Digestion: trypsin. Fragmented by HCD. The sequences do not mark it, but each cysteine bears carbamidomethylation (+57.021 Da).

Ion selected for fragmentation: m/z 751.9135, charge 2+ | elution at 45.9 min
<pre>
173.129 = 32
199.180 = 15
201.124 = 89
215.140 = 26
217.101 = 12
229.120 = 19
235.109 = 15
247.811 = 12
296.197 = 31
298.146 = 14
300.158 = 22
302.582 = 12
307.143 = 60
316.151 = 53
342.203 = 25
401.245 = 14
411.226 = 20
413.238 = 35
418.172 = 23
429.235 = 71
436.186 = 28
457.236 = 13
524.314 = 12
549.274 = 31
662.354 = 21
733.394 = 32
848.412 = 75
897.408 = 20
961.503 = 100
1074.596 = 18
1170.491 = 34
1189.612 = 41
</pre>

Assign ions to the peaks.
m/z 307.14: y2 +CK
m/z 436.19: y3 +E
m/z 549.27: y4 +I
m/z 662.35: y5 +I
m/z 733.39: y6 +A
m/z 848.41: y7 +D
m/z 961.50: y8 +I
m/z 1074.60: y9 +I
m/z 1189.61: y10 +D
m/z 201.12: b2 +LS
m/z 429.24: b4 +LD
m/z 418.17: y3-H2O
m/z 296.20: b3-H2O
m/z 411.23: b4-H2O
m/z 524.31: b5-H2O
m/z 173.13: a2
m/z 229.12: internal-LD
m/z 300.16: internal-IDA
m/z 316.15: internal-SLD
m/z 342.20: internal-LDI
m/z 413.24: internal-IIDA

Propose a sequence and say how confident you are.
LSLDIIDAIIECK [firm]